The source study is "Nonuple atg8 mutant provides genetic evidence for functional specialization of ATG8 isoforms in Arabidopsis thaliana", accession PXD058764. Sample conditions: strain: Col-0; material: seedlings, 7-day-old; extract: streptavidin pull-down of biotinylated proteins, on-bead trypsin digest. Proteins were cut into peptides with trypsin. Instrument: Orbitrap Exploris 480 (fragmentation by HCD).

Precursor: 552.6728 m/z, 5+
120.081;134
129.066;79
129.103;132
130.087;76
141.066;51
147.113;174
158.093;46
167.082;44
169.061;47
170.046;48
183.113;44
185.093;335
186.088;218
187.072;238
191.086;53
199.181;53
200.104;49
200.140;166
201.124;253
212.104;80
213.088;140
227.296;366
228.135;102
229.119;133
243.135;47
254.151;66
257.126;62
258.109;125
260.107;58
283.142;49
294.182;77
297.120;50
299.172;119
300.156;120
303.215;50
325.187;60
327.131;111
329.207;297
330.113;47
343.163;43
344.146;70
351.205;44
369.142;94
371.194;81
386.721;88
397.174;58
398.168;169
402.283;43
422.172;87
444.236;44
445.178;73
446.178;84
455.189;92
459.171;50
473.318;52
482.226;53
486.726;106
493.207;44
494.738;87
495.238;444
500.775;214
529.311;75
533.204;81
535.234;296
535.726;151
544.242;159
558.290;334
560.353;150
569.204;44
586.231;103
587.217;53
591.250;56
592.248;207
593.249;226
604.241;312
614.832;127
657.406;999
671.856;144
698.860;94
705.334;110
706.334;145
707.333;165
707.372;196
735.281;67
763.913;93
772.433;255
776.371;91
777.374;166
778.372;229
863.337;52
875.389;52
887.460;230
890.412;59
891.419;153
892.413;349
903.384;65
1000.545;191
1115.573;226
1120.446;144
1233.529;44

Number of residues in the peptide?
It contains 26 residues.

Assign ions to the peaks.
y1 +K at 147.113, y2 +R at 303.215, y3 +V at 402.283, y4 +A at 473.318, y5 +S at 560.353, y6 +P at 657.406, y6 2+ at 329.207, y7 +D at 772.433, y7 2+ at 386.721, y8 +D at 887.460, y8 2+ at 444.236, y9 +L at 1000.545, y9 2+ at 500.775, y10 +D at 1115.573, y10 2+ at 558.290, y11 2+ +L at 614.832, y12 2+ +N at 671.856, y13 2+ +A at 707.372, y14 2+ +I at 763.913, b5 at 533.204, b6 +A at 604.241, b7 +M at 735.281, b8 +Q at 863.337, b11 +AGE at 1120.446, b12 +L at 1233.529, y1-H2O at 129.103, y1-NH3 at 130.087, y13-NH3 2+ at 698.860, b3-H2O at 330.113, b6-H2O at 586.231, b6-NH3 at 587.217, a2 at 191.086, internal GQA at 257.126, internal AGE at 258.109, internal IAN at 299.172, internal GEL at 300.156, internal NLD at 343.163, internal DLD at 344.146, internal AGEL at 371.194, internal DLDD at 459.171

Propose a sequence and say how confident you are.
MSEGQAMQAGELIANLDLDDPSAVRK, confident

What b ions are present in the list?
b5, b6, b7, b8, b11 and b12.

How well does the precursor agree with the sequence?
Theoretical m/z = 552.6726, thus error = +0.4 ppm.